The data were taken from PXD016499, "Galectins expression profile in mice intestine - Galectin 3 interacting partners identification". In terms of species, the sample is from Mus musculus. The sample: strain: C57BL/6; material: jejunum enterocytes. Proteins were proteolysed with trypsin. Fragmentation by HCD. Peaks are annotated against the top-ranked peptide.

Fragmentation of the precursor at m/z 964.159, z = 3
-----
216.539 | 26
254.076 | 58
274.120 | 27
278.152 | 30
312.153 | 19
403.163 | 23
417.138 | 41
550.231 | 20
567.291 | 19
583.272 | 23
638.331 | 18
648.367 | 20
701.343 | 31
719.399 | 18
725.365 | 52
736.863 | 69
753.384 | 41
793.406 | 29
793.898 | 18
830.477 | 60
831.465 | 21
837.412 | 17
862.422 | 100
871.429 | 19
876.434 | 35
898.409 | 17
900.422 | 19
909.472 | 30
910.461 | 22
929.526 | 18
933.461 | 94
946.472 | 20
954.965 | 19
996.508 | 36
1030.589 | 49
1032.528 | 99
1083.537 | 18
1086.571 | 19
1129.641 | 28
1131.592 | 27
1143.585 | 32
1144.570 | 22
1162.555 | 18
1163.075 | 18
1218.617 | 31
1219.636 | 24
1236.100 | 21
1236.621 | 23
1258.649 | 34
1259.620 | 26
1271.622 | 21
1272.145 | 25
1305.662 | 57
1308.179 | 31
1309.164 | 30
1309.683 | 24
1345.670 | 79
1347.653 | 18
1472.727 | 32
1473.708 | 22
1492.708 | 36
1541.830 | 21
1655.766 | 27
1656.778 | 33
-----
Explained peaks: 274.12 -> b2, 278.15 -> y2, 403.16 -> b3, 550.23 -> b4, 567.29 -> y5, 638.33 -> y6, 701.34 -> b12^2+, 725.37 -> y7, 736.86 -> b13^2+, 793.41 -> b14^2+, 862.42 -> y8, 871.43 -> b16-18^2+, 876.43 -> b7, 933.46 -> y9, 1032.53 -> y10, 1083.54 -> b20^2+, 1086.57 -> b9, 1131.59 -> y11, 1143.59 -> b10, 1218.62 -> y12, 1236.10 -> b23^2+, 1271.62 -> b24^2+, 1305.66 -> y13, 1309.16 -> y25^2+, 1472.73 -> b13
Candidate sequences:
* IC[Carbamidomethyl]EFLGRPLGEEALSSVVAHSAFAAMK (confident, 99%)
Calculated monoisotopic mass: 2889.4517 Da
Explained intensity: 46%
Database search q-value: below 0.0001
Protein's organism: Mus musculus
Measured neutral mass: 2889.455 Da